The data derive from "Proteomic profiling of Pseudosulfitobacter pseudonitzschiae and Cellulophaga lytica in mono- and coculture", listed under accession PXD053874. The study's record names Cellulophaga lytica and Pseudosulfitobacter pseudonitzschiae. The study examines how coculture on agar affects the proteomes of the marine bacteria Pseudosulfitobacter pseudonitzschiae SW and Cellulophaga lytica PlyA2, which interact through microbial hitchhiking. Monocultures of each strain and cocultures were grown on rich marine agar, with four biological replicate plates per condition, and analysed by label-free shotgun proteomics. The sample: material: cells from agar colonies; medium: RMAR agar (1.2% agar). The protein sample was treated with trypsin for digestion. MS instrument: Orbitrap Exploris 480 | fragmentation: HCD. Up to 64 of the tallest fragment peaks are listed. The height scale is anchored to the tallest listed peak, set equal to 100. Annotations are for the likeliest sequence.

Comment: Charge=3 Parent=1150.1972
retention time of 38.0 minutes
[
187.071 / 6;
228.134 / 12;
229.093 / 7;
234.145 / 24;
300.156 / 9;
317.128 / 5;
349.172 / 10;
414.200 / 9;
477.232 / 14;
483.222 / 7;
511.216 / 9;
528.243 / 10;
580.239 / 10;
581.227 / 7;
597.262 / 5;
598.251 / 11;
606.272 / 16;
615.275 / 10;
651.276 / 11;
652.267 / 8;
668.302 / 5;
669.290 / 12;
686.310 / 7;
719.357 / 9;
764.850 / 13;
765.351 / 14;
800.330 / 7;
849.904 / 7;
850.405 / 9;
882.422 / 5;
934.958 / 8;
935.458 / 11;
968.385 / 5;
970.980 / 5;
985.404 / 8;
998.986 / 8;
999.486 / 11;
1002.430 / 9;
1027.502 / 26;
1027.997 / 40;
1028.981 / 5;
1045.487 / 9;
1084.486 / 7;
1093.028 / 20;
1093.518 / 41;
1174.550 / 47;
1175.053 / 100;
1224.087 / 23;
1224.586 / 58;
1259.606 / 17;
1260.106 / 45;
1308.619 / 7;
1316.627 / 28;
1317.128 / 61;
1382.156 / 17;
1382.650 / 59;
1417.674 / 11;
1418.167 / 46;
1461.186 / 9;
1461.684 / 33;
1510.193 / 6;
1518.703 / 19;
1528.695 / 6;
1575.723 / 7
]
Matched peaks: b2+ 187.071; internal-LN 228.134; internal-NN 229.093; y2+ 234.145; b3+ 300.156; internal-AMN 317.128; y3+ 349.172; b4+ 414.200; y4+ 477.232; b5-NH3+ 511.216; b5+ 528.243; b6-H2O+ 597.262; b6-NH3+ 598.251; y5+ 606.272; b6+ 615.275; b7-H2O+ 668.302; b7-NH3+ 669.290; b7+ 686.310; y6+ 719.357; y12++ 764.850; y12++ isotope 765.351; b8-NH3+ 800.330; y14++ 849.904; y14++ isotope 850.405; y7+ 882.422; y16++ 934.958; y16++ isotope 935.458; b10-NH3+ 985.404; y18++ 998.986; y18++ isotope 999.486; b10+ 1002.430; y19++ 1027.502; y19++ isotope 1027.997; y8+ 1045.487; b11-NH3+ 1084.486; y20++ 1093.028; y21++ 1174.550; y21++ isotope 1175.053; y22++ 1224.087; y22++ isotope 1224.586; y23++ 1259.606; y23++ isotope 1260.106; y10+ 1316.627; y25++ 1382.156; y26++ 1417.674; y27++ 1461.186; y12+ 1528.695
Leading candidate: ADLNNSAMNAVYMGGAGLGLPDRDYYLEQDSK (confidence 99%)
Formula: C147H226N40O52S2; From protein: Endothelin-converting enzyme 1 (Celly_1578, F0RA58); Location: 175-206; Species: Cellulophaga lytica; Observed mass: 3447.570 Da; Stretches of unproven order: A1-D2, M8-N9, G15-A16, G17-L18, G19-L20, P21-D22, R23-D24, S31-K32